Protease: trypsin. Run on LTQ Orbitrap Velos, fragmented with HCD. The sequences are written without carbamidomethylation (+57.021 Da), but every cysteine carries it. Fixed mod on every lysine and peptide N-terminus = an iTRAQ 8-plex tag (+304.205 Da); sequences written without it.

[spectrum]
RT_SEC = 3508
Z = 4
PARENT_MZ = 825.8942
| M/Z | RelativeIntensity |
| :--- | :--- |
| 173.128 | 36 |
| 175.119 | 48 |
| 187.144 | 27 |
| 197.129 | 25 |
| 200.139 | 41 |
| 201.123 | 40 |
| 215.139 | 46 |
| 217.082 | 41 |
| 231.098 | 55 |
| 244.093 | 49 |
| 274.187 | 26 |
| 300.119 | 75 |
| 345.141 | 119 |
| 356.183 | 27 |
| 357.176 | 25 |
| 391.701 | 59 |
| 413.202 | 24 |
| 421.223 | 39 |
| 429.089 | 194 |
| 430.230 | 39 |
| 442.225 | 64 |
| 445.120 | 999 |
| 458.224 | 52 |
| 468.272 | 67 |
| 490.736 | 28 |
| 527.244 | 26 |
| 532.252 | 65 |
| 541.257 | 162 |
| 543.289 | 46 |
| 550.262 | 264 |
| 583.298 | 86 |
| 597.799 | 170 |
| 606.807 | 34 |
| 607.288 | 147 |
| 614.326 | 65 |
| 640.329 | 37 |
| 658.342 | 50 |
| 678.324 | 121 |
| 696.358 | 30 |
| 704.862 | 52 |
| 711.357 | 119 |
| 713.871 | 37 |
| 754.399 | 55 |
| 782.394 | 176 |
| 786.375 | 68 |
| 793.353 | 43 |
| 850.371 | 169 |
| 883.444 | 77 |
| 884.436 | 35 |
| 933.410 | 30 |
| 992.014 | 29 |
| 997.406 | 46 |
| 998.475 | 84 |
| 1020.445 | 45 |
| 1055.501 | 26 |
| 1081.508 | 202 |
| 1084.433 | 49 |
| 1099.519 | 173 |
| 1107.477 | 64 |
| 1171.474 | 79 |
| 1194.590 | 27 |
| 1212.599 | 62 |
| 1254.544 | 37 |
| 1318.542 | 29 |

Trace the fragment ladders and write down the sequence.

The precursor sits at m/z 825.8942 with charge 4+, so the neutral mass is 3299.548 Da.

From a start of water plus a proton (19.018), the y ions read from the C-terminal end:
y1 175.119: +156.101 = R
y2 274.187: +99.068 = V
y3 421.223: +147.036 = M(+15.99)
y4 550.262: +129.039 = E
y5 607.288: +57.026 = G
y6 678.324: +71.036 = A
y7 793.353: +115.029 = D
y8 850.371: +57.018 = G
y9 997.406: +147.035 = M(+15.99)
y10 1084.433: +87.027 = S
y11 1171.474: +87.041 = S
y12 1318.542: +147.068 = F
Difference between MH+ and the last y ion: 1982.01 = a stretch of undetermined residues

b series from the N-terminal end, starting value H+ (1.007):
b1 468.272: +467.265 = Y with the terminal +304.21
b2 583.298: +115.026 = D
b3 711.357: +128.059 = Q
b4 782.394: +71.037 = A
b5 883.444: +101.050 = T
b6 998.475: +115.031 = D
b7 1099.519: +101.044 = T
b8 1212.599: +113.080 = L/I

Between the cleavages of b 1212.599 and y 1318.542, by the precursor mass: 770.42 = a stretch of undetermined residues

These singly charged ions give only part of the sequence: YDQATDTL<gap 770.42>FSSM[Oxidation]GDAGEM[Oxidation]VR. L is written for L/I.

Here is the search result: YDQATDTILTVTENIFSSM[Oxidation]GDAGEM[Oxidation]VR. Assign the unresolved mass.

LTVTENI accounts for the 770.42 gap (calc. 770.417).
Total: 3299.548 Da calculated, 3299.548 Da from the precursor.

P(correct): 99%
Fragment annotation: 550.262 [y4]; 1081.508 [b7-18]; 782.394 [b4]; 1099.519 [b7]; 850.371 [y8]; 607.288 [y5]; 678.324 [y6]; 711.357 [b3]; 345.141 [internal TEN]; 583.298 [b2]; 998.475 [b6]; 1171.474 [y11]; 883.444 [b5]; 786.375 [y8-64]; 468.272 [b1]; 532.252 [y4-18]; 614.326 [y6-64]; 1107.477 [y11-64]; 1212.599 [b8]; 754.399 [a4]; 231.098 [internal TE]; 458.224 [internal TENI]; 244.093 [internal DQ]; 1084.433 [y10]; 175.119 [y1]; 997.406 [y9]; 543.289 [y5-64]; 215.139 [internal TI]; 1020.445 [y10-64]; 793.353 [y7]; 217.082 [internal TD]; 201.123 [internal TV]; 421.223 [y3]; 1254.544 [y12-64]; 173.128 [internal TV-28]; 884.436 [b5 M+1]; 933.410 [y9-64]; 1318.542 [y12]; 1194.590 [b8-18]; 187.144 [internal TI-28]; 274.187 [y2]; 357.176 [internal ENI]; 197.129 [internal TI-18]